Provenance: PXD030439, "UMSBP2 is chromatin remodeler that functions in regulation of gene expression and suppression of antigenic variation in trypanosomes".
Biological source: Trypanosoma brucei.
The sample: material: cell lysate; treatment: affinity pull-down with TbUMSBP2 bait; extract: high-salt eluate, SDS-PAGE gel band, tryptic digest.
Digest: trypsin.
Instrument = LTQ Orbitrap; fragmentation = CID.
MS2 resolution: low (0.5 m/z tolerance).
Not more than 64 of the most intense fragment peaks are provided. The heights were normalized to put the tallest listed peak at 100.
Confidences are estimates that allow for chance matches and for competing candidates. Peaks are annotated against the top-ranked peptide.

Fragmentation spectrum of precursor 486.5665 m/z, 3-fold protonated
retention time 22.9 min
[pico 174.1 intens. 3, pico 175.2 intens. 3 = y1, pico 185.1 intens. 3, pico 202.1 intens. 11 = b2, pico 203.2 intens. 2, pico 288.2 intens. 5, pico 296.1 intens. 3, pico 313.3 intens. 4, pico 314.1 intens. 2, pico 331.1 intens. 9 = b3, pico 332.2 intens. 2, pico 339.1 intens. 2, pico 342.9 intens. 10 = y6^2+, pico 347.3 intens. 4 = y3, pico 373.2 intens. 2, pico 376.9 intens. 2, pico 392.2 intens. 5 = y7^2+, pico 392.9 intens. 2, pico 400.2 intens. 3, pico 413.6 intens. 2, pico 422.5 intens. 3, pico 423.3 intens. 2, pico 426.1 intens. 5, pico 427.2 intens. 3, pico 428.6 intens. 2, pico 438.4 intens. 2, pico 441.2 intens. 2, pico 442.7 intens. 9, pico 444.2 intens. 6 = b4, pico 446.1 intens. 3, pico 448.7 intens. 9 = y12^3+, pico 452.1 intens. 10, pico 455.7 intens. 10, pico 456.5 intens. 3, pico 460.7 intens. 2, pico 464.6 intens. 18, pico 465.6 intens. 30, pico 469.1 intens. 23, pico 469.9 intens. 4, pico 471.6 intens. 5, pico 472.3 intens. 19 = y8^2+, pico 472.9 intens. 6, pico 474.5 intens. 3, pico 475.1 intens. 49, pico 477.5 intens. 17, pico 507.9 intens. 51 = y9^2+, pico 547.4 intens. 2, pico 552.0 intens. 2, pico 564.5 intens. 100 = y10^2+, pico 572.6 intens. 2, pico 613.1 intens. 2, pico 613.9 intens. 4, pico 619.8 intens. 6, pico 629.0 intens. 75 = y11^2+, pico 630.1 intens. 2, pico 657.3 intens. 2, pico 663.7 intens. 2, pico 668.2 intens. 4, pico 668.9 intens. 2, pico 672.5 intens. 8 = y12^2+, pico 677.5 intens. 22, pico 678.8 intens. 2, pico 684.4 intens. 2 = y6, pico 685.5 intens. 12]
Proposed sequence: NSELAC[Carbamidomethyl]VSIHGDR
Assignment confidence: 99%
Other candidates: none
Intensity explained: 50%
Backbone bonds with an ion: 9 of 12
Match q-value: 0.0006
Taxon: Trypanosoma brucei
Measured neutral mass: 1456.678 Da
Residues the ladder does not order: S8-H10, G11-D12